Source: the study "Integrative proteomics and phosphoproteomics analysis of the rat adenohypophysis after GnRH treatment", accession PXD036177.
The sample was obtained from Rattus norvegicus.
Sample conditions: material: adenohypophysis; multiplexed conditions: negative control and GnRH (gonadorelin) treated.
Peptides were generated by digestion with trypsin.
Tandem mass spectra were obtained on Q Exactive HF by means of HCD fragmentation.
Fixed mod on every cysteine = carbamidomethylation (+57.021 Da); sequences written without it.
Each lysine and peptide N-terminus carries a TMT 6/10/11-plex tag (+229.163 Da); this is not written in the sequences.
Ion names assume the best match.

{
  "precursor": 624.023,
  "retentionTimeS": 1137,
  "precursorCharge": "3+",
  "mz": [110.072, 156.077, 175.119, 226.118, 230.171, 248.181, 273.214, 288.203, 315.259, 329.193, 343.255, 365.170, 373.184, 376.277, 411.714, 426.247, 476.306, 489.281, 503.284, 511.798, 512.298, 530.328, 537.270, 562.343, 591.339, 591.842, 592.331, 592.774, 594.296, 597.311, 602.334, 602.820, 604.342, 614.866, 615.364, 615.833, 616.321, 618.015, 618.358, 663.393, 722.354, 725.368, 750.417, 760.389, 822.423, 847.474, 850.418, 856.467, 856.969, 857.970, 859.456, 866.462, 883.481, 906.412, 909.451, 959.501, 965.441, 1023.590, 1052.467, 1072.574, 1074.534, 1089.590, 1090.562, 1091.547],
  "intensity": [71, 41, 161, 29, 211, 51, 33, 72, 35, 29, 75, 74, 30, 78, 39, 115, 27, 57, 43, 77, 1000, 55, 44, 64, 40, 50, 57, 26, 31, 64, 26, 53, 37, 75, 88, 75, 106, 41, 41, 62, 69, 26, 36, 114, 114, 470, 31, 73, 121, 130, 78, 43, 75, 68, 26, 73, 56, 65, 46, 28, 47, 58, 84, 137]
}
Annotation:
376.277,y1 +K
562.343,y3 +GE
663.393,y4 +T
750.417,y5 +S
847.474,y6 +P
1023.590,b5
512.298,b5(2+)
604.342,b7(2+) +PS
618.015,precursor-H2O(3+)
230.171,cleaved tag
Proposed peptide: KYGTDPSTGEK (confidence 99%)
Modified residues: only the fixed ones
Monoisotopic mass: 1869.0452 Da
Intensity explained: 38%
Bond coverage: 5 of 10
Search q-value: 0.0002
Order not fixed by the main ion series: K1-D5, G9-E10
Likely interfering peptide: LCQEVTNR/2 at m/z 624.83, with y1 175.119, y4 489.281, b2 503.284, b4 760.389, b5 859.456, y7 906.412